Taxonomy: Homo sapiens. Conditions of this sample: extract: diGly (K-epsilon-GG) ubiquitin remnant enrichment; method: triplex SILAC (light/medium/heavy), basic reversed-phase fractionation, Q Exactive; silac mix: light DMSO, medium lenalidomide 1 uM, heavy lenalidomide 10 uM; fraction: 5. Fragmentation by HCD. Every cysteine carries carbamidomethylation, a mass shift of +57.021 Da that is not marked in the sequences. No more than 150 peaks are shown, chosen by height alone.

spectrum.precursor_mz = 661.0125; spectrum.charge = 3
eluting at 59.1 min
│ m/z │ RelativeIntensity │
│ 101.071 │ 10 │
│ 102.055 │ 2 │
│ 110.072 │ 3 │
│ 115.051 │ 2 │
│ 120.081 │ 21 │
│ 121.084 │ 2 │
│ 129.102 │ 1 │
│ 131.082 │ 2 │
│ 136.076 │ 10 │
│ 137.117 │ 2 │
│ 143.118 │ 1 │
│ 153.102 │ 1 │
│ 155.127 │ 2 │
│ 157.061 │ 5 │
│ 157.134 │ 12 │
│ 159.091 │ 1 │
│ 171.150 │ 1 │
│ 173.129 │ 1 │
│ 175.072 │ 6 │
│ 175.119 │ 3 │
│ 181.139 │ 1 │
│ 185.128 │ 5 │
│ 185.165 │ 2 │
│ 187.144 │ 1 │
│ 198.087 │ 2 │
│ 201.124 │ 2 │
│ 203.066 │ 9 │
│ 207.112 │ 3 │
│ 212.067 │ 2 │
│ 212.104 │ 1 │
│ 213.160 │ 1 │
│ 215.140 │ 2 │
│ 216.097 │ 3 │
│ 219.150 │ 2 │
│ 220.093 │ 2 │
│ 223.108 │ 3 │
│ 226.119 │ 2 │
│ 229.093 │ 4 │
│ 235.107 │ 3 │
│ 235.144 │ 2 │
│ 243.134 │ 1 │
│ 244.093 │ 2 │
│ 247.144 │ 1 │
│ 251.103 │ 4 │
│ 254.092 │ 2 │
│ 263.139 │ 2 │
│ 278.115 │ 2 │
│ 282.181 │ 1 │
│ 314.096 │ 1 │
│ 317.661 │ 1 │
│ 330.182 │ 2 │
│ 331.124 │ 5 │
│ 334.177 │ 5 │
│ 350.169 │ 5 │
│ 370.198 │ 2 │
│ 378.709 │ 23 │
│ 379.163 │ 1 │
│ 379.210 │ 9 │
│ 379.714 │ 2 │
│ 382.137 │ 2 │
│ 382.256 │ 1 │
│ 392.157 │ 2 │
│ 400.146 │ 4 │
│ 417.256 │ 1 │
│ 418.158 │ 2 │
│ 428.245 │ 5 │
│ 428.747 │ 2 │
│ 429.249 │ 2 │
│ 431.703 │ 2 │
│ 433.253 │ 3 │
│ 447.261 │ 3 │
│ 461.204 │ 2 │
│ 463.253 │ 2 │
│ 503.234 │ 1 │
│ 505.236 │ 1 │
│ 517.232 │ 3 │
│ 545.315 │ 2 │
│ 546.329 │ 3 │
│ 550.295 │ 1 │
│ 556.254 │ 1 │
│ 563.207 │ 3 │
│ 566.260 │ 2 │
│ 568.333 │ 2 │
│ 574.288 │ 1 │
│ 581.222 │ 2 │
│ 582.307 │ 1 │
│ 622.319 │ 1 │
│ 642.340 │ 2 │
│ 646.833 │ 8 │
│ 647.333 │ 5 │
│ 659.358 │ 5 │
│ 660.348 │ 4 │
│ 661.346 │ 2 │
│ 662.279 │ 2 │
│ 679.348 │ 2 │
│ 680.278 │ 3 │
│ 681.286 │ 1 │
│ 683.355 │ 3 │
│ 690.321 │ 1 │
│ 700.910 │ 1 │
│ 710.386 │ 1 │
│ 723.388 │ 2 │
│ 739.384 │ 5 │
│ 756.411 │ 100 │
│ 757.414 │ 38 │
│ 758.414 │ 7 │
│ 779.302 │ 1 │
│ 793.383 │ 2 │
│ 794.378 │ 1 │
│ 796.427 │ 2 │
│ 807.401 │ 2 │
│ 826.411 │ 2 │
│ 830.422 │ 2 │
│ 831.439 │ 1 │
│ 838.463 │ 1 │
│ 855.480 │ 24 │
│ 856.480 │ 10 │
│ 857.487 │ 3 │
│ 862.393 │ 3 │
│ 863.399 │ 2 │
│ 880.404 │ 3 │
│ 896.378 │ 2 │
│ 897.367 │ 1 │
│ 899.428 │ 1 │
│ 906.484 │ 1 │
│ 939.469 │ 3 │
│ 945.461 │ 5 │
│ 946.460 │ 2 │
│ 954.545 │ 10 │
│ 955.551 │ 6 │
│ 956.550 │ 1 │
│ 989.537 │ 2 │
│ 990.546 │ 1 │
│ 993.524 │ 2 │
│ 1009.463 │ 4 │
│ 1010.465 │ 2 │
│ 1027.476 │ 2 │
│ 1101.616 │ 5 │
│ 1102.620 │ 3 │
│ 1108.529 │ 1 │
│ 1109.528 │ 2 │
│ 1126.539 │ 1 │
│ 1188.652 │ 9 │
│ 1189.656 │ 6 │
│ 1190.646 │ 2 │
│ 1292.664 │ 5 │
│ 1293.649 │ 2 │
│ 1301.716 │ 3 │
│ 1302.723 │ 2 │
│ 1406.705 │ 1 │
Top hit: SDQSYVISFVVPN(+0.98)QKRL
Match confidence: toss-up, 45%
Other candidates: SDQSYVISFVVPNQ(+0.98)KRL (long shot, 25%); SDQSYVISFVVPNQKRL at M+1 (long shot, 15%)
Observed mass: 1980.016 Da
Matched peaks (first sequence): 101.071 is imm Q | 120.081 is imm F | 121.084 is imm F iso1 | 136.076 is imm Y | 175.072 is a2 | 203.066 is b2 | 314.096 is b3-17 | 331.124 is b3 | 400.146 is b4-18 | 418.158 is b4 | 563.207 is b5-18 | 581.222 is b5 | 680.278 is b6 | 681.286 is b6 iso1 | 700.910 is y12(2+) | 793.383 is b7 | 838.463 is y7-17 | 862.393 is b8-18 | 863.399 is b8-18 iso1 | 880.404 is b8 | 1009.463 is b9-18 | 1010.465 is b9-18 iso1 | 1027.476 is b9 | 1108.529 is b10-18 | 1109.528 is b10-17 | 1126.539 is b10 | 1188.652 is y10 | 1189.656 is y10 iso1